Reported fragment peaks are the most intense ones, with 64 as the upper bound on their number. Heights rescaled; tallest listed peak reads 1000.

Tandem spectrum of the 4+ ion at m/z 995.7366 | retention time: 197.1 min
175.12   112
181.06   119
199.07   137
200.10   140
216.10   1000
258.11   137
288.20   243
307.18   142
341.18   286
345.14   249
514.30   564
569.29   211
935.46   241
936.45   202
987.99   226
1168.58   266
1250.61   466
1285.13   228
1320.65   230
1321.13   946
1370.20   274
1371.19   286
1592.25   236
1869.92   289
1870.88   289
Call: SQEPTAALDAEQVAAYLSQHPEFFVEHDELIPELR
Est. probability: 0.90
Next best: none
Elemental formula: C178H267N45O59 | Intensity explained: 62% | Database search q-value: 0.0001 | Protein's organism: Pseudomonas aeruginosa | Residues the ladder does not order: S1-Q2, P4-Q12, A15-H20, P21-V25, E26-I31, P32-E33
Assigned peaks:
175.12   112 <y1>
181.06   119 <?>
199.07   137 <b2-NH3>
200.10   140 <?>
216.10   1000 <b2>
258.11   137 <internal QE>
288.20   243 <y2>
307.18   142 <?>
341.18   286 <internal PTAA>
345.14   249 <b3>
514.30   564 <y4>
569.29   211 <internal PTAALD>
935.46   241 <y15++>
936.45   202 <?>
987.99   226 <?>
1168.58   266 <?>
1250.61   466 <y10>
1285.13   228 <y21++>
1320.65   230 <y22++>
1321.13   946 <?>
1370.20   274 <y23++>
1371.19   286 <?>
1592.25   236 <?>
1869.92   289 <y15>
1870.88   289 <?>

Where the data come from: Sampled organism(s): Pseudomonas aeruginosa PAO1. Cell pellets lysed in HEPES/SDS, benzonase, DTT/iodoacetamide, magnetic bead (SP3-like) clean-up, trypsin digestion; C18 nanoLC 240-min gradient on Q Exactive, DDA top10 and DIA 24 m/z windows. Sample conditions: material: cells; medium: M9 minimal medium; time: 16 h (mid-log phase). Proteolysis was carried out with trypsin. Source instrument: Q Exactive.